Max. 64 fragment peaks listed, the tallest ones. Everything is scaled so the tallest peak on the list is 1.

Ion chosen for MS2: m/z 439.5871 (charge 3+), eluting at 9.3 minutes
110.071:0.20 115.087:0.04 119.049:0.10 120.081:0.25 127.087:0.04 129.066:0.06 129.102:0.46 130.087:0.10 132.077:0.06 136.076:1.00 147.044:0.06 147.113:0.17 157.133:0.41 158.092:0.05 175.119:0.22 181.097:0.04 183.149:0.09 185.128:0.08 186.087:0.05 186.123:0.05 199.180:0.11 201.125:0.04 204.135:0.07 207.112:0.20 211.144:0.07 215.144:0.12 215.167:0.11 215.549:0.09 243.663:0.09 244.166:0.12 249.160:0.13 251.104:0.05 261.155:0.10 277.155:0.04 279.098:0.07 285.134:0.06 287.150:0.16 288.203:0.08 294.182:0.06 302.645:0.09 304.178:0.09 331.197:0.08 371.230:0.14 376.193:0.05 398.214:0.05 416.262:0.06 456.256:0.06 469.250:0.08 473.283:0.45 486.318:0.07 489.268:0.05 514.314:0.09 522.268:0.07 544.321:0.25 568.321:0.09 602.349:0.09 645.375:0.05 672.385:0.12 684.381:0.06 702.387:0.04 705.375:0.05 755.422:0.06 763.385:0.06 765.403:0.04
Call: FRPLTGTAGQIR
Estimated confidence: almost certain, 99%
PTMs: none
Monoisotopic mass: 1315.7361 Da
Share of listed intensity explained: 28%
Bond coverage: 9 of 11
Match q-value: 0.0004
From protein: Peroxidase (LOC100843065, I1HZ52)
Measured neutral mass: 1315.739 Da
Fragment annotation:
imm. F	120.081
y1-NH3	158.092
y1	175.119
b2-NH3	287.150
y2	288.203
b2	304.178
y3	416.262
y4-NH3	456.256
y4	473.283
a4	486.318
b4	514.314
y5	544.321
y6	645.375
b6	672.385
y7-H2O	684.381
y7	702.387
b7-H2O	755.422

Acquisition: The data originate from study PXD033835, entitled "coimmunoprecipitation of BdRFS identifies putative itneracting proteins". Derived from Brachypodium distachyon. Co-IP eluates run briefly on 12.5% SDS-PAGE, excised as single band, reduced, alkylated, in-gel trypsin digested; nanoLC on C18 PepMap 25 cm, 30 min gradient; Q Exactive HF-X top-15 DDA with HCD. Recorded for this sample: material: leaf; health: healthy; extract: co-immunoprecipitation eluate, in-gel trypsin digest. Proteins were cut into peptides with trypsin. Fragmentation technique: HCD.